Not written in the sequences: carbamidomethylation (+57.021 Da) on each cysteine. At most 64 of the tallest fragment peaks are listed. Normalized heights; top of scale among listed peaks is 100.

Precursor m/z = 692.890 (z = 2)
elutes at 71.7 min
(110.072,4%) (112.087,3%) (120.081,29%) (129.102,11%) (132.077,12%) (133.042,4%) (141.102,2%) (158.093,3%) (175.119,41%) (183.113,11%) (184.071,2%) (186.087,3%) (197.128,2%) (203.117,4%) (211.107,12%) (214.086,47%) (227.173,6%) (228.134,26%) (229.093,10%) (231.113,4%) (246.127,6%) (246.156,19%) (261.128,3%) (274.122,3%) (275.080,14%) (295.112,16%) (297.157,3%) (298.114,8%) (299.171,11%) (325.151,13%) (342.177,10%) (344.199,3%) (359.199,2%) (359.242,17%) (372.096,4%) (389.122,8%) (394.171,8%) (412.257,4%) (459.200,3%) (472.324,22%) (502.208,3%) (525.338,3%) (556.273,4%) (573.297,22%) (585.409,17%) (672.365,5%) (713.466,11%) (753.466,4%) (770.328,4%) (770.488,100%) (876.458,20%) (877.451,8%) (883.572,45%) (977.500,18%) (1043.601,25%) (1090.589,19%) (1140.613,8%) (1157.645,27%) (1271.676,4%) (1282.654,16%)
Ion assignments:
175.119 y1
246.156 y2
359.242 y3
472.324 y4
585.409 y5
713.466 y6
770.488 y7
883.572 y8
1043.601 y9
1157.645 y10
228.134 b2
342.177 b3
502.208 b4
158.093 y1-NH3
753.466 y7-NH3
1140.613 y10-NH3
211.107 b2-NH3
325.151 b3-NH3
186.087 int. GQ
229.093 int. NN
246.127 int. CL-CO
274.122 int. CL
275.080 int. NC
299.171 int. LGQ
389.122 int. NNC
412.257 int. LGQI
459.200 int. CLGQ
112.087 imm. R-NH3
133.042 imm. C(cam)
Putative peptide: INNCLGQILLAR [confident, 99%]
Mods: only the fixed ones; Chemical formula: C59H105N19O17S; Theoretical neutral mass: 1383.7657 Da; Share of listed intensity explained: 61%; Bond coverage: 10 of 11; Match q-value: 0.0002
Apparently also in the isolation window: FM[+15.9949]LTGFVPTAER [z=2] - b2 295.112, y5 573.297, y6 672.365, y8 876.458, y9 977.500, y10 1090.589

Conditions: Derived from Hyphomicrobium sp. MC8b. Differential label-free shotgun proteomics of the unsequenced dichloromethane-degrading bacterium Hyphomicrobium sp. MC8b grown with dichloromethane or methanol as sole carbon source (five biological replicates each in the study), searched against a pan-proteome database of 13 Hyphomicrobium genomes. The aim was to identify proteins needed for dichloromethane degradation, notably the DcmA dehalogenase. Sample conditions: strain: MC8b; material: cells; medium: mineral minimal medium; time: exponential phase; genome: PRJEB40967. Proteins were digested with trypsin. The instrument in this experiment was Q Exactive HF.